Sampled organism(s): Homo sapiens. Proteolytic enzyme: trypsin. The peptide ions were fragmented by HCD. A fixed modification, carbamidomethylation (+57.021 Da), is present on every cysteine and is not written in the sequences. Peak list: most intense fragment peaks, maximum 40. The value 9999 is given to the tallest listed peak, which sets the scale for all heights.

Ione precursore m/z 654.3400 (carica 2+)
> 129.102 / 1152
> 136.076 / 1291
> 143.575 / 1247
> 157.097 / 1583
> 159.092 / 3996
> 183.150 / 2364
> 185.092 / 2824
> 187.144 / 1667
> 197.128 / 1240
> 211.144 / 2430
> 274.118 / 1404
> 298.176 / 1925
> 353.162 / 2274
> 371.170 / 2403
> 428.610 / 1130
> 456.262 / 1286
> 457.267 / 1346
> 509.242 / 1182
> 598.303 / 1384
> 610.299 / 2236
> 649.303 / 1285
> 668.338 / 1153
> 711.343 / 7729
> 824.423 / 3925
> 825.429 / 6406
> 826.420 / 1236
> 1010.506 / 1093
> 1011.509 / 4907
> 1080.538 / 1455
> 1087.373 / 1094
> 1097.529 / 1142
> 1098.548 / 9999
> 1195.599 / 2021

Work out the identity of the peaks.
509.242  y4
610.299  y5 +T
711.343  y6 +T
824.423  y7 +L
1010.506  y8 +W
1097.529  y9 +S
211.144  b2 +LP
298.176  b3 +S
183.150  a2
353.162  internal-PSW-H2O
371.170  internal-PSW
136.076  immonium Y
159.092  immonium W

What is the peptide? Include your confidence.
{"LPSWLTTGNYR": "99%"}

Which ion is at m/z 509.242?
Assignment for m/z 509.242: y4, i.e. the last 4 residues (GNYR), charge 1+.

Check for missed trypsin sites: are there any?
No.

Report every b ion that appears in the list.
b2 and b3.

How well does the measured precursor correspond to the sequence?
Calc. m/z 654.3408, error -1.2 ppm.